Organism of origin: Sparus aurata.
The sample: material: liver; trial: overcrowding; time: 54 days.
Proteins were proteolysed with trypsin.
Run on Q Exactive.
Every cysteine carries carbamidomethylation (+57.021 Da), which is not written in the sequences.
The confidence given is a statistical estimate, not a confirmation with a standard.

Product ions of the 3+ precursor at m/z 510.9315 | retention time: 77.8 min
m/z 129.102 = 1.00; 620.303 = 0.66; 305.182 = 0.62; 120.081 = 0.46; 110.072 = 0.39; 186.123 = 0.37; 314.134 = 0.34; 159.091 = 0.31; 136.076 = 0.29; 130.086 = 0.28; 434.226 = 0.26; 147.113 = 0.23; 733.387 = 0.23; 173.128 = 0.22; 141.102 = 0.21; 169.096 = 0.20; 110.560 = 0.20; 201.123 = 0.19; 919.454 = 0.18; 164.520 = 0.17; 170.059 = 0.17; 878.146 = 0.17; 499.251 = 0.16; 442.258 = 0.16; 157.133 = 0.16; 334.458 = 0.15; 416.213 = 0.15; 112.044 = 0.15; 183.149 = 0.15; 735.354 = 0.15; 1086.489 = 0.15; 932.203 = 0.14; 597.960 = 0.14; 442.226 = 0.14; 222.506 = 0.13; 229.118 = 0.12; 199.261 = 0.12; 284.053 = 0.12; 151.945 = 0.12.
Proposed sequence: GKPTDLDAIWEGTK
ID confidence: confident, 99%
Other possibilities: none
Formula: C68H107N17O23 | Theoretical neutral mass: 1529.7726 Da | Precursor mass error: +0.1 ppm | Explained intensity: 52% | Bond coverage: 8 of 13 | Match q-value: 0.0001 | Observed mass: 1529.773 Da | Residues the ladder does not order: G1-K2, P3-D5, D7-A8, G12-T13
Explained peaks: 147.113 (y(1)), 305.182 (y(3)), 434.226 (y(4)), 620.303 (y(5)), 733.387 (y(6)), 919.454 (y(8)), 186.123 (b(2)), 499.251 (b(5)), 129.102 (y(1)-H2O), 130.086 (y(1)-NH3), 416.213 (y(4)-H2O), 169.096 (b(2)-NH3), 314.134 (int. PTD), 159.091 (W immonium)